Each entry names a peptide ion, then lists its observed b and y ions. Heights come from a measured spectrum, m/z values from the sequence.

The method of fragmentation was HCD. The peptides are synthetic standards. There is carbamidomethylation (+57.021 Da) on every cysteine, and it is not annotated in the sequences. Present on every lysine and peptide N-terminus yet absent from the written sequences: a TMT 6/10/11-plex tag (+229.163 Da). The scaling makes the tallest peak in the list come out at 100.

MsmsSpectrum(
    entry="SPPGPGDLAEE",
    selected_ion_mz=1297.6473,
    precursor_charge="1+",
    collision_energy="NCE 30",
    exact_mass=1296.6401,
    peak_list={317.20: (12, "b1+"), 414.26: (2, "b2+"), 568.33: (8, "b4+"), 722.40: (1, "b6+"), 730.33: (6, "y7+"), 787.35: (11, "y8+"), 837.43: (20, "b7+"), 884.40: (19, "y9+"), 950.51: (5, "b8+"), 981.45: (100, "y10+"), 1021.55: (4, "b9+"), 1150.59: (4, "b10+")}
)

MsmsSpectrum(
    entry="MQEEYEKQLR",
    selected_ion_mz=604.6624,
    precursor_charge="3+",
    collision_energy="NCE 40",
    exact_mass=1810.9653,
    peak_list={175.12: (100, "y1+"), 288.20: (13, "y2+"), 361.21: (56, "b1+"), 387.26: (33, "y4++"), 416.26: (10, "y3+"), 451.78: (6, "y5++"), 489.27: (46, "b2+"), 533.32: (28, "y6++"), 597.84: (15, "y7++"), 618.31: (49, "b3+"), 662.36: (10, "y8++"), 698.86: (31, "b7++"), 726.39: (23, "y9++"), 747.35: (53, "b4+"), 762.89: (22, "b8++"), 773.52: (5, "y4+"), 819.43: (22, "b9++"), 902.56: (3, "y5+"), 910.42: (11, "b5+"), 1039.46: (13, "b6+"), 1065.63: (4, "y6+"), 1194.67: (3, "y7+"), 1323.71: (3, "y8+")}
)

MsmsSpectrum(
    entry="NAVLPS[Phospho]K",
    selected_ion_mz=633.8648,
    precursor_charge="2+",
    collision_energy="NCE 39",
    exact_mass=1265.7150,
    peak_list={344.21: (43, "b1+"), 376.28: (34, "y1+"), 415.25: (84, "b2+"), 514.32: (100, "b3+"), 627.40: (63, "b4+"), 724.46: (1, "b5+")}
)

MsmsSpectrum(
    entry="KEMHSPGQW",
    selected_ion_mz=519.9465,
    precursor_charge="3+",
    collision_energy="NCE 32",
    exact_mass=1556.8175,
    peak_list={205.10: (13, "y1+"), 333.16: (2, "y2+"), 358.74: (7, "b2++"), 424.26: (12, "b3++"), 487.23: (9, "y4+"), 492.79: (58, "b4++"), 536.30: (100, "b5++"), 574.26: (2, "y5+"), 584.83: (4, "b6++"), 587.43: (1, "b1+"), 613.34: (48, "b7++"), 677.37: (41, "b8++"), 716.47: (3, "b2+"), 847.51: (5, "b3+"), 984.57: (3, "b4+"), 1071.60: (3, "b5+")}
)

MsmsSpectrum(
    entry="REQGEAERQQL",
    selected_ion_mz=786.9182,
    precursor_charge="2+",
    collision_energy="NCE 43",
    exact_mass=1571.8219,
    peak_list={132.10: (13, "y1+"), 386.27: (58, "b1+"), 415.22: (39, "b5++"), 450.74: (26, "b6++"), 544.32: (52, "y4+"), 593.31: (100, "b8++"), 657.34: (35, "b9++"), 721.37: (35, "b10++"), 744.40: (45, "y6+"), 829.44: (48, "b5+"), 873.44: (13, "y7+"), 900.47: (16, "b6+"), 930.46: (35, "y8+"), 1029.52: (58, "b7+"), 1058.52: (29, "y9+"), 1187.57: (32, "y10+")}
)

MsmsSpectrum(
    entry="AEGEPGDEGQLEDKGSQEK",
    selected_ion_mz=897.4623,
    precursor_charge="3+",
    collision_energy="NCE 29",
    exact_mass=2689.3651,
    peak_list={301.21: (21, "b1+"), 376.28: (29, "y1+"), 430.25: (31, "b2+"), 505.32: (9, "y2+"), 567.85: (100, "y6++"), 616.31: (81, "b4+"), 625.36: (17, "y7++"), 633.38: (5, "y3+"), 689.88: (11, "y8++"), 720.41: (6, "y4+"), 746.42: (9, "y9++"), 770.39: (4, "b6+"), 777.43: (36, "y5+"), 810.45: (4, "y10++"), 838.96: (23, "y11++"), 885.42: (53, "b7+"), 903.49: (44, "y12++"), 957.48: (13, "b14++"), 961.00: (3, "y13++"), 985.99: (4, "b15++"), 1014.46: (15, "b8+"), 1038.04: (73, "y15++"), 1071.48: (5, "b9+"), 1093.53: (6, "b17++"), 1131.07: (15, "y17++"), 1134.69: (12, "y6+"), 1158.06: (10, "b18++"), 1195.59: (11, "y18++"), 1199.54: (13, "b10+"), 1249.72: (10, "y7+"), 1312.62: (4, "b11+"), 1378.76: (6, "y8+"), 1441.66: (6, "b12+"), 1556.69: (30, "b13+")}
)

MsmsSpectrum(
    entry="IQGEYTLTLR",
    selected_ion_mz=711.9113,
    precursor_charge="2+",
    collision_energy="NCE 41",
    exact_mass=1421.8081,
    peak_list={175.12: (100, "y1+"), 288.20: (16, "y2+"), 343.25: (57, "b1+"), 389.25: (12, "y3+"), 471.31: (37, "b2+"), 502.33: (12, "y4+"), 528.33: (18, "b3+"), 603.38: (9, "y5+"), 657.38: (83, "b4+"), 766.45: (28, "y6+"), 820.44: (52, "b5+"), 895.49: (4, "y7+"), 921.49: (60, "b6+"), 952.51: (28, "y8+"), 1034.57: (19, "b7+"), 1080.57: (44, "y9+"), 1135.62: (10, "b8+")}
)

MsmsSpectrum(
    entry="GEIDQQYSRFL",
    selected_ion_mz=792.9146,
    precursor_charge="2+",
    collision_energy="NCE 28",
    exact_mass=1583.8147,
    peak_list={279.17: (9, "y2+"), 287.19: (5, "b1+"), 416.23: (18, "b2+"), 435.27: (2, "y3+"), 522.30: (5, "y4+"), 529.32: (11, "b3+"), 644.35: (100, "b4+"), 653.83: (46, "b9++"), 685.37: (5, "y5+"), 727.37: (23, "b10++"), 772.40: (12, "b5+"), 813.43: (5, "y6+"), 900.46: (17, "b6+"), 941.48: (69, "y7+"), 1056.51: (8, "y8+"), 1063.53: (6, "b7+"), 1150.56: (3, "b8+"), 1169.59: (8, "y9+"), 1298.64: (2, "y10+")}
)

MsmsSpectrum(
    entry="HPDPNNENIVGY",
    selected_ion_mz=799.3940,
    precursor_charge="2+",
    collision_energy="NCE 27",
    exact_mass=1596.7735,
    peak_list={182.08: (2, "y1+"), 239.10: (2, "y2+"), 338.17: (2, "y3+"), 367.23: (11, "b1+"), 452.73: (6, "b6++"), 517.25: (24, "b7++"), 574.27: (100, "b8++"), 579.31: (25, "b3+"), 630.81: (53, "b9++"), 680.35: (6, "b10++"), 708.86: (4, "b11++"), 790.40: (5, "b5+"), 904.45: (3, "b6+"), 1019.48: (1, "y9+"), 1033.49: (5, "b7+"), 1147.53: (9, "b8+"), 1260.62: (6, "b9+")}
)